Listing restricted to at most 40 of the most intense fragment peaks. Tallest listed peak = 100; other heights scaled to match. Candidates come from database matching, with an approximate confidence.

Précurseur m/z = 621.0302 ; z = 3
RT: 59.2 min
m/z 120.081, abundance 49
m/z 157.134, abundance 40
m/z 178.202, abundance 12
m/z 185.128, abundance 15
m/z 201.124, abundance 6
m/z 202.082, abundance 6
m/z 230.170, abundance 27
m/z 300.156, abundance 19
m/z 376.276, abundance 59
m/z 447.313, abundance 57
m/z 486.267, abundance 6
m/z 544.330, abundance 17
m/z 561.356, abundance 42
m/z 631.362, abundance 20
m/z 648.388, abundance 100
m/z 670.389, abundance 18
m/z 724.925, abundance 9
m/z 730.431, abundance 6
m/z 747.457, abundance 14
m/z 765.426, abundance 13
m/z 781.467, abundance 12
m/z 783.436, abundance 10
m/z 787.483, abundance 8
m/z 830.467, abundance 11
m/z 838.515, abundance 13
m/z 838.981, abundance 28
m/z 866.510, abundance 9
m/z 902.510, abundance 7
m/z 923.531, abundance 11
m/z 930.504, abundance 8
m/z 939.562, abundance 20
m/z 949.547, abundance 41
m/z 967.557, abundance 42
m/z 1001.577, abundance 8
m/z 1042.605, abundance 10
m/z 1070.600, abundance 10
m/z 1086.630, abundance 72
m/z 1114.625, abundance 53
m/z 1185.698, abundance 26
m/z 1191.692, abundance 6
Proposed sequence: ALDLTRPVTFVSNAK[+229.1629]
Estimated confidence: high
PTMs: a TMT 6/10/11-plex tag on K15
Chemical formula: C81[13C]4H142N21[15N]O24
Theoretical neutral mass: 1860.0672 Da
Precursor error: +0.8 ppm
Bond coverage: 11 of 14
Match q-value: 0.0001
From protein: Beta-glucuronidase (Gusb, P12265)
Location: 468-482
Interpreted peaks: 648.388 [y4+], 1086.630 [a10+], 376.276 [y1+], 447.313 [y2+], 1114.625 [b10+], 120.081 [imm(F)], 967.557 [b9+], 561.356 [y3+], 949.547 [b9-H2O+], 157.134 [a2+], 838.981 [y13++], 230.170 [intact tag], 939.562 [a9+], 631.362 [y4-NH3+], 300.156 [b3+], 670.389 [b6+], 544.330 [y3-NH3+], 185.128 [b2+], 747.457 [y5+], 838.515 [a8+], 781.467 [y12++], 830.467 [y13-NH3++], 724.925 [y11++], 866.510 [b8+], 202.082 [int. SN], 1191.692 [y9+], 486.267 [int. DLTR], 730.431 [y5-NH3+], 201.124 [int. VT]

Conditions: Sample: Mus musculus. Experimental condition: run type: fraction series; material: liver; genotype: Hlcs floxed; time: 24 h fasted; tmt mix: eGFP-injected control and iCre-injected Hlcs liver knockout; fraction: 7. Protease for the digest: trypsin. The fragmentation method was HCD, and the measurements were made on Orbitrap Fusion Lumos.